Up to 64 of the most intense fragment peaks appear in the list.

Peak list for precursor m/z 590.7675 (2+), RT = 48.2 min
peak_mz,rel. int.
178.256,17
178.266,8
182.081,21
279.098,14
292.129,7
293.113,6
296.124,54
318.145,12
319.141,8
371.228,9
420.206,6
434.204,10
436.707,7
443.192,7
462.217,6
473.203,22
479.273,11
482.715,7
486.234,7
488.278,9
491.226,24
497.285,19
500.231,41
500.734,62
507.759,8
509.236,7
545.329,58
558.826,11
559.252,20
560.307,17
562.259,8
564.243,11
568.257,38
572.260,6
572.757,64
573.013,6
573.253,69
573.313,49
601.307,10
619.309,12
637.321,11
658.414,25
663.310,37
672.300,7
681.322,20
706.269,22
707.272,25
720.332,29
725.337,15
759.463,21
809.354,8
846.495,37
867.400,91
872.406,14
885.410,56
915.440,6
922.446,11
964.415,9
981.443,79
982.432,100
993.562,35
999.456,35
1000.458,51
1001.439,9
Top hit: EEIHATGFNY
Probability correct: 99%
Share of listed intensity explained: 43% | Backbone bonds with an ion: 7 of 9 | Precursor neutral mass: 1179.520 Da
Marked peaks:
  182.081 y1 +Y
  296.124 y2 +N
  443.192 y3 +F
  672.300 y6 +ATG
  809.354 y7 +H
  922.446 y8 +I
  509.236 b4
  681.322 b6 +AT
  885.410 b8 +GF
  999.456 b9 +N
  500.231 b9^2
  279.098 y2-NH3
  491.226 b4-H2O
  562.259 b5-H2O
  663.310 b6-H2O
  720.332 b7-H2O
  867.400 b8-H2O
  434.204 b8-H2O^2
  981.443 b9-H2O
  982.432 b9-NH3
  319.141 int. GFN

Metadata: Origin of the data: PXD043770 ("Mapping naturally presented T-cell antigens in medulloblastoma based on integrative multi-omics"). The biological source of the sample is Homo sapiens. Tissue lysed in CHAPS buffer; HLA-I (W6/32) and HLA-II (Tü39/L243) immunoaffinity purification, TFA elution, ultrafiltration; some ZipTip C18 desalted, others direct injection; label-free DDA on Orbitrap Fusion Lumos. Protease treatment was omitted before the peptides were measured. Instrument and fragmentation method: Orbitrap Fusion Lumos, CID.